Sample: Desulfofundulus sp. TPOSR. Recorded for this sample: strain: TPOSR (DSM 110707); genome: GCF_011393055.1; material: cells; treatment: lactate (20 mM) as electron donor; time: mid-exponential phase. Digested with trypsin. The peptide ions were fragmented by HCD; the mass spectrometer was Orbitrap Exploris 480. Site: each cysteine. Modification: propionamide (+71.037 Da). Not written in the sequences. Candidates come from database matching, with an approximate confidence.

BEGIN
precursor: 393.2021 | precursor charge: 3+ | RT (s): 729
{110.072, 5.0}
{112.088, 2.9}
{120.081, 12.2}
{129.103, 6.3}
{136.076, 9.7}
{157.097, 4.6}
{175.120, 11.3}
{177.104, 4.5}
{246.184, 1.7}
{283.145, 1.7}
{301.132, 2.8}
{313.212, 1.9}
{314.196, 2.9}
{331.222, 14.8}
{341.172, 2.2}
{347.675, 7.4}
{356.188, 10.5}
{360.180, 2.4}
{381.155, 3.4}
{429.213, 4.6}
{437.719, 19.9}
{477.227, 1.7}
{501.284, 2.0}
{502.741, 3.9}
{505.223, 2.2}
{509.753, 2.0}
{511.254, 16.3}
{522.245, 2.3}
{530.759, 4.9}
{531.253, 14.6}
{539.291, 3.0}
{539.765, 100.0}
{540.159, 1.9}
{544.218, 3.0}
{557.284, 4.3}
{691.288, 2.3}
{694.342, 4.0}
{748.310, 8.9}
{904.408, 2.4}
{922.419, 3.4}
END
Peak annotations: 110.072 is imm H, 112.088 is imm R-NH3, 120.081 is imm F, 129.103 is a2, 136.076 is imm Y, 157.097 is b2, 175.120 is y1, 301.132 is internal YH, 313.212 is y2-H2O, 314.196 is y2-NH3, 331.222 is y2, 341.172 is y7+++, 347.675 is y5-NH3++, 356.188 is y5++, 360.180 is y8+++, 381.155 is internal HQD, 437.719 is y6++, 502.741 is y7-NH3++, 505.223 is internal GFYH, 511.254 is y7++, 530.759 is y8-H2O++, 531.253 is y8-NH3++, 539.765 is y8++, 544.218 is internal YHQD, 557.284 is y4-NH3, 694.342 is y5-NH3
Putative peptide: VGFYHQDRR
Chance of being right: 99%
Not ruled out: none
Modifications: none
Monoisotopic mass: 1176.5788 Da
Matched intensity: 87%
Bonds covered: 6 of 8
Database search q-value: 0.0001
Source protein: PPC domain-containing protein (SAMN02745219_02516, A0A1M6J5Q3)
Location: 51-59
Order not shown by the fragments: H5-D7